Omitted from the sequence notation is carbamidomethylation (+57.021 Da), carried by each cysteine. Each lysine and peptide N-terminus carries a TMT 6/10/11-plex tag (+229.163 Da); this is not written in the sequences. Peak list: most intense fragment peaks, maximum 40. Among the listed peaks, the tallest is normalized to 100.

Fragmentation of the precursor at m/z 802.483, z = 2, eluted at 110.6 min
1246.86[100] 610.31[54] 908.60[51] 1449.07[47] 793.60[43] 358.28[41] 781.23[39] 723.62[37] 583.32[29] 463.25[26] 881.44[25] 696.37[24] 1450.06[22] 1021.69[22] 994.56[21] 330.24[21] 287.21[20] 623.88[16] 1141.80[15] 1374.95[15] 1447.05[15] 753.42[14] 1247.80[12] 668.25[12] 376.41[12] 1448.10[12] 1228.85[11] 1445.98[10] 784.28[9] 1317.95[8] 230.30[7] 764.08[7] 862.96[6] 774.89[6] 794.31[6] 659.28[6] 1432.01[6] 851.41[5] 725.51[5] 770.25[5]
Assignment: GAPQLGQIFSK
Confidence in the match: very high, 99%
Mods: only the fixed ones; Formula: C68[13C]8H124N16[15N]2O19; Calculated mass: 1602.9499 Da; Share of listed intensity explained: 74%; Cleavages seen: 9 of 10; Protein match: E3 ubiquitin-protein ligase (PAPYR_5673, A0ABQ8UGX6); Location: 1001-1011; Taxon: Paratrimastix pyriformis
Assigned peaks: 287.21 (b1+) | 330.24 (a2+) | 358.28 (b2+) | 376.41 (y1+) | 463.25 (y2+) | 583.32 (b4+) | 610.31 (y3+) | 623.88 (y9++) | 659.28 (y10++) | 696.37 (b5+) | 723.62 (y4+) | 725.51 (a6+) | 753.42 (b6+) | 793.60 (precursor-H2O++) | 794.31 (precursor-NH3++) | 851.41 (y5+) | 881.44 (b7+) | 908.60 (y6+) | 994.56 (b8+) | 1021.69 (y7+) | 1141.80 (b9+) | 1228.85 (b10+ or y9-H2O+) | 1246.86 (y9+) | 1247.80 (y9+ isotope) | 1317.95 (y10+)

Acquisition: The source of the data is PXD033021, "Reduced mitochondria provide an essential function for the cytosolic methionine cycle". The sample is from Paratrimastix pyriformis. Sample conditions: material: cells; tmt channels: differential centrifugation subcellular fractions (LOPIT). Digestion of the proteins employed trypsin. How were the spectra acquired? On Orbitrap Fusion, using CID. Expect fragment mass errors of up to 0.5 m/z.